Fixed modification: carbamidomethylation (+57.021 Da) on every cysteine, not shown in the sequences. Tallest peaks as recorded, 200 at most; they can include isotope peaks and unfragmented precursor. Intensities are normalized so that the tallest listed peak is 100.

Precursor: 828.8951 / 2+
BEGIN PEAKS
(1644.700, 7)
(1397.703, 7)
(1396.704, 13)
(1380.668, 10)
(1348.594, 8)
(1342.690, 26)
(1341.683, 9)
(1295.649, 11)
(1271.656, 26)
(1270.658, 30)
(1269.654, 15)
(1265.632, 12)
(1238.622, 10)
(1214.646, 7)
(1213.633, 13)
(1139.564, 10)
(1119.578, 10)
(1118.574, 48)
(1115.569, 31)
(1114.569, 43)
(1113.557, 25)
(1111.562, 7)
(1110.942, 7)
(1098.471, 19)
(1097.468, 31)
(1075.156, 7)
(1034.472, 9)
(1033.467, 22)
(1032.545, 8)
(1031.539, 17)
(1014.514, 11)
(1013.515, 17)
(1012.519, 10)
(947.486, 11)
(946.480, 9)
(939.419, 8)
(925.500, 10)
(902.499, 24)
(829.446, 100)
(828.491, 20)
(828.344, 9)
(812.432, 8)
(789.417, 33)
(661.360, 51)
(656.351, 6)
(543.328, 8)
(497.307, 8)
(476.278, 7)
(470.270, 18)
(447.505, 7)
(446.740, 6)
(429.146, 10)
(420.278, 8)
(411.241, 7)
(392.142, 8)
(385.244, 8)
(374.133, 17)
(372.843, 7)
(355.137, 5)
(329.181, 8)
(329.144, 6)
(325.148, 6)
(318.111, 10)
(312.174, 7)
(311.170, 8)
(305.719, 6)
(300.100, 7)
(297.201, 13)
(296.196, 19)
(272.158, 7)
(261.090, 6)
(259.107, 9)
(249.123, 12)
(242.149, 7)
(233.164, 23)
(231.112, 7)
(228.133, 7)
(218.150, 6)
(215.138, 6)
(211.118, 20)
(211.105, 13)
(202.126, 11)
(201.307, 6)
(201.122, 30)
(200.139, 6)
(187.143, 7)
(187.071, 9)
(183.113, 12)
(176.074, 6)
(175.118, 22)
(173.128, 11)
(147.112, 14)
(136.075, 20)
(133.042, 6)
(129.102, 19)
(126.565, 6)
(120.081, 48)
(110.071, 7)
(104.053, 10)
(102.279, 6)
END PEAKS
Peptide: EFDFSELQGQTTVR
ID confidence: confident
Competing matches: none in contention
Molecular formula: C72H109N19O26; Theoretical neutral mass: 1655.7791 Da; Precursor error: -2.1 ppm; Bond coverage: 9 of 13; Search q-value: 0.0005; From protein: UPF0577 protein KIAA1324-like (LOC116307539, A0A6P8JA27); Position in protein: 661-674; Order not fixed by the main ion series: E1-F2, G9-Q10, T11-V13
Marked peaks: 175.12 y1 +R | 476.28 y4 +TTV | 661.36 y6 +GQ | 789.42 y7 +Q | 902.50 y8 +L | 1031.54 y9 +E | 1118.57 y10 +S | 1265.63 y11 +F | 1380.67 y12 +D | 392.14 b3 +EFD | 259.11 b2-H2O | 374.13 b3-H2O | 249.12 a2 | 120.08 imm(F) | 1032.55 y9 iso1 | 1119.58 y10 iso1

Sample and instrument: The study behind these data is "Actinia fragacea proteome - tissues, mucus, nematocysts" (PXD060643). Derived from Actinia fragacea. Sample conditions: material: nematocysts; extract: SDT buffer protein extract, trypsin digest. Protein cleavage by trypsin. Analysis was carried out on Q Exactive HF.